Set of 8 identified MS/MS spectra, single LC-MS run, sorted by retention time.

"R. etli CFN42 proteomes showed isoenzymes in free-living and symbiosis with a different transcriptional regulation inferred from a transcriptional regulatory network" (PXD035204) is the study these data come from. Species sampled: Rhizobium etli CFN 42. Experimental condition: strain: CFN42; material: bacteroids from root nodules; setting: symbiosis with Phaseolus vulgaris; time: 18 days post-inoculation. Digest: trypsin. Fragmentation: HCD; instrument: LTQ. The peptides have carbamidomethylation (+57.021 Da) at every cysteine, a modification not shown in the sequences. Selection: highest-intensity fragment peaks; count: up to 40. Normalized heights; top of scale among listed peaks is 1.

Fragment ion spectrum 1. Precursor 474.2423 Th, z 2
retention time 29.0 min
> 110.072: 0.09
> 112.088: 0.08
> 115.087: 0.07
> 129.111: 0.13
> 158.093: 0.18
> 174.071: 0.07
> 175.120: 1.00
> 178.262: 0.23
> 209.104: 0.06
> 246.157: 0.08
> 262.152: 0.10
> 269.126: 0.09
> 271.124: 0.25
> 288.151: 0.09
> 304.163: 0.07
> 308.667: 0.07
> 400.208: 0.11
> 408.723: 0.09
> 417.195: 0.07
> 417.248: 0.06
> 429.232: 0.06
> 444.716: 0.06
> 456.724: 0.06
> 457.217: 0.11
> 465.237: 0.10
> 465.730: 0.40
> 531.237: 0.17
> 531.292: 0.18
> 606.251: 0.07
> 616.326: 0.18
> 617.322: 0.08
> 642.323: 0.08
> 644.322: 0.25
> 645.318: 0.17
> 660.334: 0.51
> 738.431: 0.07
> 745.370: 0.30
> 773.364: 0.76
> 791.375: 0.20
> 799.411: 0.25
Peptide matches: {"MRENLER": "99%"}
What each peak is:
ion	m/z
immonium R-NH3	112.088
y(1)-NH3	158.093
y(1)	175.120
b(2)-NH3	271.124
b(2)	288.151
y(2)	304.163
y(6)-NH3^2	400.208
y(6)^2	408.723
b(3)	417.195
y(3)	417.248
precursor-H2O^2	465.237
precursor-NH3^2	465.730
b(4)	531.237
y(4)	531.292
a(5)	616.326
y(5)-H2O	642.323
b(5)	644.322
y(5)	660.334
a(6)	745.370
b(6)	773.364
y(6)-NH3	799.411

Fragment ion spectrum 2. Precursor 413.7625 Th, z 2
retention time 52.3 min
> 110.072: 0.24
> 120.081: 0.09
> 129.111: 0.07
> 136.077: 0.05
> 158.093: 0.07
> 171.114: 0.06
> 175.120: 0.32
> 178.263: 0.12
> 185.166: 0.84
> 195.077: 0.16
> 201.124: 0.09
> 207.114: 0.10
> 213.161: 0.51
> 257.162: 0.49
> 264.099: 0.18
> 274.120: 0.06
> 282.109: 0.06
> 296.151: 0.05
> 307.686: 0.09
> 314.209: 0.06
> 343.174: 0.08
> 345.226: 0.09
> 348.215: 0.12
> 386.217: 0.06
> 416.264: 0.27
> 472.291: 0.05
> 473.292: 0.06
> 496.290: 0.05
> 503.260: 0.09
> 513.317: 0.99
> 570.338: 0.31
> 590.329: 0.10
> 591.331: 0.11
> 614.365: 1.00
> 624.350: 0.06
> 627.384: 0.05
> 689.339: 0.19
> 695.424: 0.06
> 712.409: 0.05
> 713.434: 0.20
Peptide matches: {"IVTPAAVR": "99%"}
What each peak is:
ion	m/z
y(1)-NH3	158.093
internal AV	171.114
y(1)	175.120
a(2)	185.166
internal VT	201.124
b(2)	213.161
y(5)^2	257.162
y(6)^2	307.686
b(3)	314.209
y(3)	345.226
y(7)-H2O^2	348.215
y(4)	416.264
y(5)-NH3	496.290
y(5)	513.317
y(6)	614.365
y(7)-H2O	695.424
y(7)	713.434

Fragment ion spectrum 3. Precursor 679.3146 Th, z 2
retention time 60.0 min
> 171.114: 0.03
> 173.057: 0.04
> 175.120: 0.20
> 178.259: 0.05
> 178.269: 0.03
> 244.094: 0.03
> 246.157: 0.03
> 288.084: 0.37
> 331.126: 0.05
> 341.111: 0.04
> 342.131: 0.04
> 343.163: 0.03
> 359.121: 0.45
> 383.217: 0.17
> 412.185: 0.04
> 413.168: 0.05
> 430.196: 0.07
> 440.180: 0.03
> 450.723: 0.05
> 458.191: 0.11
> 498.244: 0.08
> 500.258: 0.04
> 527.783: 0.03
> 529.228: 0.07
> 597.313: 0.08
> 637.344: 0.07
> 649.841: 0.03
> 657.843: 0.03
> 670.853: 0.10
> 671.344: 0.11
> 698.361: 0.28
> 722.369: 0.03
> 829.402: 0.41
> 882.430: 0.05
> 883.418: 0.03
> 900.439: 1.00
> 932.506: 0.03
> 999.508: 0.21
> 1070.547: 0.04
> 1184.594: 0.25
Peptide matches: {"DGDAVAMTVDHAR": "99%"}
What each peak is:
ion	m/z
internal AV	171.114
b(2)	173.057
y(1)	175.120
internal GDA	244.094
y(2)	246.157
b(3)	288.084
a(4)	331.126
b(4)-H2O	341.111
internal GDAV	343.163
b(4)	359.121
y(3)	383.217
a(5)	430.196
b(5)-H2O	440.180
y(8)^2	450.723
b(5)	458.191
y(4)	498.244
y(9)^2	500.258
b(6)	529.228
y(5)	597.313
y(6)	698.361
y(7)	829.402
y(8)-H2O	882.430
y(8)-NH3	883.418
y(8)	900.439
y(9)	999.508
y(10)	1070.547

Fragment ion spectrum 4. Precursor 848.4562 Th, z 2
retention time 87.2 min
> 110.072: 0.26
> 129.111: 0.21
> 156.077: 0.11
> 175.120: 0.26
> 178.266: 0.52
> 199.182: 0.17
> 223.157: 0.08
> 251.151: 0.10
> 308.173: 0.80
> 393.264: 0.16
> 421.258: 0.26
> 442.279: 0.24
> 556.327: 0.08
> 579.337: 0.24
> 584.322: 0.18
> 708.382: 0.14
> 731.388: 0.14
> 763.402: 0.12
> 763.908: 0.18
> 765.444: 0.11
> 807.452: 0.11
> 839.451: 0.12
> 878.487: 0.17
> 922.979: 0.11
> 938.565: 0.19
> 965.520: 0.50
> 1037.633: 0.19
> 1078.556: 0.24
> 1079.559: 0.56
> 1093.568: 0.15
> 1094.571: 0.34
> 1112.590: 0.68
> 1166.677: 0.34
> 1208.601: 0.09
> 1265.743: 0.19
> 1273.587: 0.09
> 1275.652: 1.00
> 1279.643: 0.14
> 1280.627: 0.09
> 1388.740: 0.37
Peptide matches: {"LGHLYFSAVEHPAVR": "99%"}
What each peak is:
ion	m/z
immonium H	110.072
y(1)	175.120
internal HL-CO	223.157
internal HL	251.151
b(3)	308.173
a(4)	393.264
b(4)	421.258
y(4)	442.279
a(5)	556.327
y(5)	579.337
b(5)	584.322
y(6)	708.382
b(6)	731.388
y(13)^2	763.402
y(13)^2 M+1	763.908
y(7)	807.452
precursor-H2O^2	839.451
y(8)	878.487
y(9)	965.520
y(10)-H2O	1094.571
y(10)	1112.590
y(11)	1275.652
y(12)	1388.740

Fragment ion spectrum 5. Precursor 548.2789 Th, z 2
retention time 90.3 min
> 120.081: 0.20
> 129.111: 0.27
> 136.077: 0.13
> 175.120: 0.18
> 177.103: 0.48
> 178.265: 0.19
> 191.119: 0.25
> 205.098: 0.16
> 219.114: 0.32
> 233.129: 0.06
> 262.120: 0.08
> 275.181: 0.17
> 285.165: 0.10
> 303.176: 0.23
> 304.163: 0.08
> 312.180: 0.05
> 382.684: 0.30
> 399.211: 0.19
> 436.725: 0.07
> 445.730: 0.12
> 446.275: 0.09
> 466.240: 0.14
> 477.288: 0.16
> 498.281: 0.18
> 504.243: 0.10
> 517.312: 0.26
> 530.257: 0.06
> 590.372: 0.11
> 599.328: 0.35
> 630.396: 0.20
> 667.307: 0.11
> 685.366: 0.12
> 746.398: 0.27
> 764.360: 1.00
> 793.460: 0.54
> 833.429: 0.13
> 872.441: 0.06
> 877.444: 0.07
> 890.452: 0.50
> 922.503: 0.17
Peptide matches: {"AFIPYAEER": "99%"}
What each peak is:
ion	m/z
immonium F	120.081
immonium Y	136.077
y(1)	175.120
a(2)	191.119
b(2)	219.114
y(2)	304.163
y(6)^2	382.684
y(4)	504.243
y(5)	667.307
y(6)	764.360
y(7)	877.444

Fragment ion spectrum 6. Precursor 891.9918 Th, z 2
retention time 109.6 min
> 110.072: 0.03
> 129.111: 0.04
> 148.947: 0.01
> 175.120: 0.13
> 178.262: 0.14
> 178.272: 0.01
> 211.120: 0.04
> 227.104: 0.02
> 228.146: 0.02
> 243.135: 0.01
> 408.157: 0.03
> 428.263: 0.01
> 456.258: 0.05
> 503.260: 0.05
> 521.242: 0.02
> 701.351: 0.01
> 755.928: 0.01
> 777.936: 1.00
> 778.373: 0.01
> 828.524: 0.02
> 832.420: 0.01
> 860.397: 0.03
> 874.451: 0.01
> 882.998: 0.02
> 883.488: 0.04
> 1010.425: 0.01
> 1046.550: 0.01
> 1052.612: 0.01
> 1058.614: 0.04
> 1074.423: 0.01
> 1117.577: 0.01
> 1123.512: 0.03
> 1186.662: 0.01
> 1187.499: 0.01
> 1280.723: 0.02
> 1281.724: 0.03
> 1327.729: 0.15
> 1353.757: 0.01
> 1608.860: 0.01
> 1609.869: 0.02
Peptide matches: {"LDARPIATLSIEAQER": "90%"}
What each peak is:
ion	m/z
y(1)	175.120
internal AR	228.146
internal IE	243.135
a(4)	428.263
b(4)	456.258
y(4)	503.260
y(14)^2	777.936
y(7)	832.420
precursor-NH3^2	883.488
y(9)	1046.550
b(12)	1280.723
b(12) M+1	1281.724
y(12)	1327.729
b(15)	1608.860
b(15) M+1	1609.869

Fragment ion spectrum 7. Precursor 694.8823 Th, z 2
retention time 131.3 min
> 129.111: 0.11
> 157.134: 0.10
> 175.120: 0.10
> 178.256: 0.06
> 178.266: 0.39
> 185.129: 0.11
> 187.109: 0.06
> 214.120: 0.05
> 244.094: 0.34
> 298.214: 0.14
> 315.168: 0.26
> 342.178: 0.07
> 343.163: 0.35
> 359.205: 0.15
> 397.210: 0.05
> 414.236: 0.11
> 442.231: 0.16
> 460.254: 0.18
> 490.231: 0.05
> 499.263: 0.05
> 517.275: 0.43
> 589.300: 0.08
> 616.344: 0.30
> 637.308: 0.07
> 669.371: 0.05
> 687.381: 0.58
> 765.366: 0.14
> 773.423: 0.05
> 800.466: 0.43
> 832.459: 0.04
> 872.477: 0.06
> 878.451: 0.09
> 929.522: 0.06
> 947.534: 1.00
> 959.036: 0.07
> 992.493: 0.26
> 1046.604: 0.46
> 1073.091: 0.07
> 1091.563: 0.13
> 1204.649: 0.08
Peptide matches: {"GADVVFIAVGTPSR": "99%"}
What each peak is:
ion	m/z
internal IA-CO	157.134
y(1)	175.120
internal IA	185.129
b(3)	244.094
a(4)	315.168
y(3)-NH3	342.178
b(4)	343.163
y(3)	359.205
a(5)	414.236
b(5)	442.231
y(4)	460.254
y(5)-H2O	499.263
y(5)	517.275
b(6)	589.300
y(6)	616.344
y(7)-H2O	669.371
y(7)	687.381
b(8)	773.423
y(8)	800.466
y(9)	947.534
y(10)	1046.604

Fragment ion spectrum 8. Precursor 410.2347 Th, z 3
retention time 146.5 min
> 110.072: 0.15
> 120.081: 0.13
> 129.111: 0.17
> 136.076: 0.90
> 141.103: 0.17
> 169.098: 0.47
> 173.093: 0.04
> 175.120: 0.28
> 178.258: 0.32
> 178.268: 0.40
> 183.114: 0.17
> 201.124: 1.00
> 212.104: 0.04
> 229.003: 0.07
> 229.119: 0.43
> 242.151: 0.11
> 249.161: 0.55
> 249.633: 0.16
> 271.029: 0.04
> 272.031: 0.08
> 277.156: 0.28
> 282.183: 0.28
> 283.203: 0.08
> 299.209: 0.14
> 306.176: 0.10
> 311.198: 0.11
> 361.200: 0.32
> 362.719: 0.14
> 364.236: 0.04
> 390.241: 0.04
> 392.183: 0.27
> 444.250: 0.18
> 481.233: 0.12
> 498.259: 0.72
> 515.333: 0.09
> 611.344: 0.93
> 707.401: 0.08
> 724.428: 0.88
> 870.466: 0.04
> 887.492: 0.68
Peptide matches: {"IDLYLLHWR": "99%"}
What each peak is:
ion	m/z
immonium H	110.072
immonium Y	136.076
y(1)	175.120
a(2)	201.124
b(2)	229.119
internal LY-CO	249.161
y(3)^2	249.633
internal LY	277.156
y(4)^2	306.176
y(2)	361.200
y(5)^2	362.719
internal LLH	364.236
internal LYL	390.241
internal DLY	392.183
y(6)^2	444.250
y(3)-NH3	481.233
y(3)	498.259
y(4)	611.344
y(5)-NH3	707.401
y(5)	724.428
y(6)-NH3	870.466
y(6)	887.492